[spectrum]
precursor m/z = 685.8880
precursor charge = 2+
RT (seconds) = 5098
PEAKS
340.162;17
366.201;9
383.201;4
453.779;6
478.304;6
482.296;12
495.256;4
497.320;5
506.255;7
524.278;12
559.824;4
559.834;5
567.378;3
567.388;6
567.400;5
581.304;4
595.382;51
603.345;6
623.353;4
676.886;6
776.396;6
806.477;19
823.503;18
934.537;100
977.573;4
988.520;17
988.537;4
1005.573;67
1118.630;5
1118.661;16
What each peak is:
ion	m/z
y3 +ISF	366.201
y7	776.396
b6	595.382
b8 +PN	806.477
b9 +Q	934.537
b10 +A	1005.573
b11 +I	1118.661
b5-H2O	478.304
a6	567.388
a10	977.573
precursor-H2O²⁺	676.886
int(PNQ)	340.162
int(PLTAV)	482.296
Candidate: IPLTAVPNQAISF (85%); alternatively anything else (15%)
Modifications: none
Formula: C64H103N15O18
Calculated mass: 1369.7606 Da
Intensity explained: 74%
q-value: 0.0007
Peptide ends: one end was not made by the enzyme
Residues whose order the peaks leave open: I1-V6, P7-N8, S12-F13

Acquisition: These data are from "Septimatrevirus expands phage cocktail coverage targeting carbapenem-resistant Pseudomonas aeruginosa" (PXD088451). Proteins were digested with trypsin. The instrument was timsTOF HT.